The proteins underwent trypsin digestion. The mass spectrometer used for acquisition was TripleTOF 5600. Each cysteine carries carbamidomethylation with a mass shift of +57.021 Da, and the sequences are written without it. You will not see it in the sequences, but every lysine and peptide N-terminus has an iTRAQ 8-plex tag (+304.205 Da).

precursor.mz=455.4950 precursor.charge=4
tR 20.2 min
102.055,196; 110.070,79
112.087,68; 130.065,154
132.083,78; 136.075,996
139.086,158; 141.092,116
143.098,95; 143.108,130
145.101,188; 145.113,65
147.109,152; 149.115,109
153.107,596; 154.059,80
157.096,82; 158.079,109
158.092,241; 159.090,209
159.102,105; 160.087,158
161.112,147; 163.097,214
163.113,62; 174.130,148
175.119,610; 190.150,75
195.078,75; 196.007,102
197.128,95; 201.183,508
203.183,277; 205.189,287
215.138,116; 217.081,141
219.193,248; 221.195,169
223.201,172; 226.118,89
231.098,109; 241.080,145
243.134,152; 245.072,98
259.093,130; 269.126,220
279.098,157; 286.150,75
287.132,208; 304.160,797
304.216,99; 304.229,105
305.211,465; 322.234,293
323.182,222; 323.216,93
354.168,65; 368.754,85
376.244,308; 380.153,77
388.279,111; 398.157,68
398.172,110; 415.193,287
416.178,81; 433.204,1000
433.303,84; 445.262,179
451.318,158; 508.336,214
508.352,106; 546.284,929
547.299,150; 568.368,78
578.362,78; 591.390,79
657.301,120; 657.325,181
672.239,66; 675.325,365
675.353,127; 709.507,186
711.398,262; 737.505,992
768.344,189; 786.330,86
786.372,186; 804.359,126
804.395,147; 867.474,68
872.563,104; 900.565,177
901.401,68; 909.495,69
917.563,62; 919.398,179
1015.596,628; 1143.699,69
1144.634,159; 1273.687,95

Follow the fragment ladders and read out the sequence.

At charge 4+, a precursor m/z of 455.4950 gives a neutral mass of 1817.951 Da.

y fragments, read from the C-terminus, starting with one water and one proton (19.018):
y1 175.119: +156.101 = R
y2 304.160: +129.041 = E
y3 433.204: +129.044 = E
y4 546.284: +113.080 = L/I
y5 675.325: +129.041 = E
y6 804.359: +129.034 = E
y7 919.398: +115.039 = D
The last y ion falls 899.56 short of MH+, which corresponds to tentatively K(+304.21) + Y, after taking off the terminal +304.21, order unknown

We read the b series from the N-terminus, starting from a proton (1.007):
b1 737.505: +736.498 = K(+304.21) with the terminal +304.21
b2 900.565: +163.060 = Y
b3 1015.596: +115.031 = D
b4 1144.634: +129.038 = E
b5 1273.687: +129.053 = E

For the matched peptide, KYDEELEER, the calculated mass is 1817.962 Da. Note that the steps do not separate L from I.

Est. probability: 0.99
Matched peaks:
102.055 → imm E
112.087 → imm R-NH3
136.075 → imm Y
158.092 → y1-NH3
175.119 → y1
215.138 → internal EL-CO
243.134 → internal EL
279.098 → internal YD
286.150 → y2-H2O
287.132 → y2-NH3
304.160 → y2
305.211 → whole tag
415.193 → y3-H2O
416.178 → y3-NH3
433.204 → y3
546.284 → y4
657.325 → y5-H2O
675.325 → y5
709.507 → a1
737.505 → b1
786.372 → y6-H2O
804.359 → y6
872.563 → a2
900.565 → b2
901.401 → y7-H2O
919.398 → y7
1015.596 → b3
1144.634 → b4
1273.687 → b5